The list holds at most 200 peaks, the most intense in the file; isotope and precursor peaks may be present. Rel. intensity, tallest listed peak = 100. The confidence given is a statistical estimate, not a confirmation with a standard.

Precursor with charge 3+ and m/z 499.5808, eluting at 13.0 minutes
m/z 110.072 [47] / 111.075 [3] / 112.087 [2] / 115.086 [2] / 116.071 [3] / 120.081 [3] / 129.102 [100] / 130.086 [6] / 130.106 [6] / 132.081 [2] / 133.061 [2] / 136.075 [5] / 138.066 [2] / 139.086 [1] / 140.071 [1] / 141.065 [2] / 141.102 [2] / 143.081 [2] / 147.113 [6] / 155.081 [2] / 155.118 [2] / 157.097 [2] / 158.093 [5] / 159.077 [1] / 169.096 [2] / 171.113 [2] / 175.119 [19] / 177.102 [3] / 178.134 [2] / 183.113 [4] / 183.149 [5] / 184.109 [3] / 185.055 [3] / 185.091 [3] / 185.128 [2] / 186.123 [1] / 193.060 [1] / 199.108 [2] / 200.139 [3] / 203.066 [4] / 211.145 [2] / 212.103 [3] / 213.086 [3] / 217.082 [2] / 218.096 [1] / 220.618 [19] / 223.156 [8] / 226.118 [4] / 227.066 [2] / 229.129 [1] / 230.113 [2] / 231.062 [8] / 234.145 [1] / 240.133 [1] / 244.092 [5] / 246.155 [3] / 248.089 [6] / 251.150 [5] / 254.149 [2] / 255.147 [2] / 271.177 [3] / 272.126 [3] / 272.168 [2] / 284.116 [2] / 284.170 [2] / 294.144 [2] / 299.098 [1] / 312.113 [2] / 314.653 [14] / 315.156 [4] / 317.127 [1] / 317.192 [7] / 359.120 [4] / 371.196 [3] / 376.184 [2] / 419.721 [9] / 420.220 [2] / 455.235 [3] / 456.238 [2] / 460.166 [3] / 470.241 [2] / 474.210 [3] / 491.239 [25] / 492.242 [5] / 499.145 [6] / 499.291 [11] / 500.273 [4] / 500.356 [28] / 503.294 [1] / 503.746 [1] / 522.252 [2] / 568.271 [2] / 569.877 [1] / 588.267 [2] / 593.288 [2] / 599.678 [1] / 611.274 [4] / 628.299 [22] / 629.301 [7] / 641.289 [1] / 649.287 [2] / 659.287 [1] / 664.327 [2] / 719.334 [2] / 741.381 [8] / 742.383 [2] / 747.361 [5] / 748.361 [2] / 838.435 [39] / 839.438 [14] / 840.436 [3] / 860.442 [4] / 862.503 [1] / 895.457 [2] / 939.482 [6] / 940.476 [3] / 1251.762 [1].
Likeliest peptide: AKDDQTPLHC[+71.0371]AAR, 0.90
Error: +0.3 ppm
Explained intensity: 52%
Annotation:
- imm H, 110.072
- y7, 838.435
- y4, 491.239
- y5, 628.299
- y1, 175.119
- y7 M+1, 839.438
- y5++, 314.653
- y7++, 419.721
- y6, 741.381
- int DD, 231.062
- int LH-CO, 223.156
- y5 M+1, 629.301
- y3, 317.192
- y8, 939.482
- y4 M+1, 492.242
- int LH, 251.150
- int DQ, 244.092
- int PL-CO, 183.149
- y1-NH3, 158.093
- y5++ M+1, 315.156
- int DDQ, 359.120
- y5-NH3, 611.274
- int DD-CO, 203.066
- b2-NH3, 183.113
- int DDQT, 460.166
- y2, 246.155
- b2, 200.139
- y6++, 371.196
- int QT-H2O, 212.103
- y7 M+2, 840.436
- y4-NH3, 474.210
- imm H M+1, 111.075
- int AA-CO, 115.086
- int HC[+71.0371], 312.113
- int QT, 230.113
- int AA, 143.081
- y6 M+1, 742.383
- y7++ M+1, 420.220
- int HC[+71.0371]-CO, 284.116
- y8++, 470.241
- int PLHC[+71.0371]A, 593.288
- imm R-NH3, 112.087
- int PL, 211.145
- int TP-CO, 171.113
- int TP, 199.108
- int PLHC[+71.0371]AA, 664.327
- int PLHC[+71.0371], 522.252
- b6-H2O, 641.289
- int C[+71.0371]AA, 317.127
- y2-NH3, 229.129
- b9++, 503.746

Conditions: The enzyme used for digestion was trypsin. Mass spectrometer Q Exactive HF, fragmentation HCD.